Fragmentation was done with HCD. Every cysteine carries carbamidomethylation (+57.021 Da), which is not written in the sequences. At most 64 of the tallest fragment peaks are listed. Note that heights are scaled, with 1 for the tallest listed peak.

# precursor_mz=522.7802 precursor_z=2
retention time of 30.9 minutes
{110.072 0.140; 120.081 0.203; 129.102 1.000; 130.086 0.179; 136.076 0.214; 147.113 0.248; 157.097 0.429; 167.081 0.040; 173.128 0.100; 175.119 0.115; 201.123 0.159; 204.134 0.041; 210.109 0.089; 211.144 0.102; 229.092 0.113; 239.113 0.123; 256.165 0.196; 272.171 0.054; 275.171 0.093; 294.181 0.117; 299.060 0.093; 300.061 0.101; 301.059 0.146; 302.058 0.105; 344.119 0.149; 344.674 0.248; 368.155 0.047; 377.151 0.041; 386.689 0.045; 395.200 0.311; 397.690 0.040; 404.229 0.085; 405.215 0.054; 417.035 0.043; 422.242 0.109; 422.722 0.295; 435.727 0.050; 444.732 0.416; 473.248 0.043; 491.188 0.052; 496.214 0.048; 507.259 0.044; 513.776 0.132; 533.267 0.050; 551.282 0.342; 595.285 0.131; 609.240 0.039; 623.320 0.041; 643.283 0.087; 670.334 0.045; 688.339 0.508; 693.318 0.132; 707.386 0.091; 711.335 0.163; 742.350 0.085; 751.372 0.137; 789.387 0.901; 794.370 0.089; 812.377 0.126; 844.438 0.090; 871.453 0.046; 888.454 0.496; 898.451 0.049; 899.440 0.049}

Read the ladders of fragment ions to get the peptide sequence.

Converting the precursor at m/z 522.7802 (2+) to neutral mass gives 1043.546 Da.

In the y series, reading runs from the C-terminus and begins at water plus a proton (19.018):
y1 147.113: +128.095 = K
y2 294.181: +147.068 = F
y3 422.242: +128.061 = Q
y4 551.282: +129.040 = E
y5 688.339: +137.057 = H
y6 789.387: +101.048 = T
y7 888.454: +99.067 = V
Last y ion to MH+: 156.10 = a gap that could be R, or G + V

The b series is read from the N-terminus and starts from a proton (1.007):
b ion 157.097: +156.090 = a gap that could be R, or G + V
b ion 256.165: +99.068 = V
b ion 623.320: +367.155 = an unassigned stretch
b ion 751.372: +128.052 = Q
(MH+ - H2O) less the final b ion: 275.17 = a gap that could be F + K

Reading, N- to C-terminus: [156.090]VTHEQFK (unresolved stretches are given as masses).

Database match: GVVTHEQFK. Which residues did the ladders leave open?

Gap 156.090 -> GV (156.090)
The whole peptide comes to 1043.540 Da, against 1043.546 measured.

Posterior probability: 90%
What each peak is: 110.07 H immonium | 120.08 F immonium | 129.10 a2 | 130.09 y1-NH3 | 147.11 y1 | 157.10 b2 | 173.13 int(VT-CO) | 201.12 int(VT) | 239.11 int(TH) | 256.17 b3 | 294.18 y2 | 344.67 y5 2+ | 368.16 int(THE) | 386.69 y6-NH3 2+ | 395.20 y6 2+ | 404.23 y3-H2O | 405.22 y3-NH3 | 422.24 y3 | 435.73 y7-H2O 2+ | 444.73 y7 2+ | 496.21 int(THEQ) | 513.78 p-H2O 2+ | 533.27 y4-H2O | 551.28 y4 | 623.32 b6 | 670.33 y5-H2O | 688.34 y5 | 751.37 b7 | 789.39 y6 | 888.45 y7